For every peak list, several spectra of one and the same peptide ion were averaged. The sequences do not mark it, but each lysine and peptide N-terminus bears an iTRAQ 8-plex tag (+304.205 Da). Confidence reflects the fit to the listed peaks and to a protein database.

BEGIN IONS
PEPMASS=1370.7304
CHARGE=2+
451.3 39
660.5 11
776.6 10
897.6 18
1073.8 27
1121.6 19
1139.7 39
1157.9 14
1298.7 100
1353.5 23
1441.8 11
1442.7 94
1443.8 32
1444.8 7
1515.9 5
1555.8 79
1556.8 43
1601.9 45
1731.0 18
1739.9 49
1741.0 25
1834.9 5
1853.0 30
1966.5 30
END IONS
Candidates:
#1 NLQDIIAILGMDELSEDDK (secure, 99%)
Molecular formula: C104[13C]14H198N28[15N]2O41S
Cleavages seen: 9 of 18
Assigned peaks: 1298.7: b9 | 1442.7: y10 | 1555.8: y11 | 1739.9: y13 | 1601.9: b12 | 1556.8: y11 13C | 451.3: y1 | 1139.7: y7 | 1443.8: y10 13C | 1853.0: y14 | 1741.0: y13 13C | 1121.6: y7-H2O | 897.6: y5 | 1731.0: b13 | 1157.9: a8 | 660.5: b3 | 1834.9: y14-H2O

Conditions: Origin (species): Arabidopsis thaliana. The fragments were produced by CID. Fragments were measured at unit resolution, so match them within 0.5 m/z.